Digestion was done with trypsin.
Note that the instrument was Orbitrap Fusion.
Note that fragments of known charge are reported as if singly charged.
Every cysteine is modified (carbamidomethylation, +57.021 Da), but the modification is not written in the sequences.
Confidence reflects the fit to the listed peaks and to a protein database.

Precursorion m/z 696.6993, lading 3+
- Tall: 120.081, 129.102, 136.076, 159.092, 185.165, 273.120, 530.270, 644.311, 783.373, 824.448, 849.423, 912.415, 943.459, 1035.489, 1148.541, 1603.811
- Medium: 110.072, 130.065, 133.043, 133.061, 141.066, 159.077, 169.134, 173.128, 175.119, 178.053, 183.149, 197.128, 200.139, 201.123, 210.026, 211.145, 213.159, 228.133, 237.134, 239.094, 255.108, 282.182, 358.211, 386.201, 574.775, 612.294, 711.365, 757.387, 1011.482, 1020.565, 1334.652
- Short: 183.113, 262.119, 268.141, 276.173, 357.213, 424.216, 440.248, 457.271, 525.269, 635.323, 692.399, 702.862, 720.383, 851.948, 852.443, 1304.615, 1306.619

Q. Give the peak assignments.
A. 175.119 [y1], 783.373 [y7], 912.415 [y8], 1011.482 [y9], 1148.541 [y10], 574.775 [y10^2], 1603.811 [y15], 851.948 [y16^2], 159.077 [b2], 273.120 [b3], 386.201 [b4], 644.311 [y12-17^2], 141.066 [b2-18], 255.108 [b3-18], 824.448 [b9-17], 262.119 [internal FGG], 357.213 [internal TVVG], 110.072 [imm H], 120.081 [imm F], 136.076 [imm Y], 852.443 [y16^2+i]

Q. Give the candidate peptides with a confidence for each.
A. GTNLVTVVGVHVEPFGGYSR - 99%

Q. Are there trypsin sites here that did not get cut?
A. No missed cleavages.

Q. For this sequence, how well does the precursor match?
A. With a calculated m/z of 696.7006, the error comes to -1.9 ppm.

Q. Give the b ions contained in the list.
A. b2, b3 and b4.

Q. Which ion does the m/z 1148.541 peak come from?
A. m/z 1148.541 is labelled y10, which refers to the last 10 residues (HVEPFGGYSR), charge 1+.